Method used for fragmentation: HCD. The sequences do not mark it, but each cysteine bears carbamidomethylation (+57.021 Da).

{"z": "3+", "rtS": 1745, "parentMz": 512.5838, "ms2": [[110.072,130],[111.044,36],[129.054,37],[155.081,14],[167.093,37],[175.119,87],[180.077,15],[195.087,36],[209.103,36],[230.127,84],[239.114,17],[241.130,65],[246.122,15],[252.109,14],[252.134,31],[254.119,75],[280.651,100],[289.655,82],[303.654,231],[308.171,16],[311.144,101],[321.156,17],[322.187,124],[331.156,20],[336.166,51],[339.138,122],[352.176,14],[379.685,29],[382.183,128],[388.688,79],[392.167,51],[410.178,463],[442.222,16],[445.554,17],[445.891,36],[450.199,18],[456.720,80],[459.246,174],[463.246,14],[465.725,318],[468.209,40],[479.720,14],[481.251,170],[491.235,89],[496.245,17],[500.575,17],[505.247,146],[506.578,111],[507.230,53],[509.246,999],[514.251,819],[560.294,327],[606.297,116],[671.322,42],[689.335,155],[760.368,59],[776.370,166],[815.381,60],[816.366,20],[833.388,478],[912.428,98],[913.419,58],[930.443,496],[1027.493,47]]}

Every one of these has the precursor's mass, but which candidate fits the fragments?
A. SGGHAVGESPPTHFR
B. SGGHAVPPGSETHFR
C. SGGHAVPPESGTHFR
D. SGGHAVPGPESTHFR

B.

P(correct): 99%
Interpreted peaks: 175.119 = y1+; 322.187 = y2+; 459.246 = y3+; 230.127 = y3++; 560.294 = y4+; 280.651 = y4++; 689.335 = y5+; 776.370 = y6+; 388.688 = y6++; 833.388 = y7+; 930.443 = y8+; 465.725 = y8++; 1027.493 = y9+; 514.251 = y9++; 339.138 = b4+; 410.178 = b5+; 509.246 = b6+; 606.297 = b7+; 303.654 = b7++; 352.176 = b8++; 760.368 = b9+; 442.222 = y3-NH3+; 671.322 = y5-H2O+; 336.166 = y5-H2O++; 379.685 = y6-H2O++; 815.381 = y7-H2O+; 816.366 = y7-NH3+; 912.428 = y8-H2O+; 913.419 = y8-NH3+; 456.720 = y8-H2O++; 505.247 = y9-H2O++; 392.167 = b5-H2O+; 491.235 = b6-H2O+; 246.122 = b6-H2O++; 479.720 = b11-H2O++; 311.144 = a4+; 382.183 = a5+; 481.251 = a6+; 506.578 = precursor-H2O+++; 155.081 = internal-PG; 167.093 = internal-GH-CO; 195.087 = internal-GH; 209.103 = internal-HA; 239.114 = internal-TH; 252.109 = internal-GGH; 252.134 = internal-PPG; 308.171 = internal-HAV; 468.209 = internal-PPGSE; 110.072 = Imm-H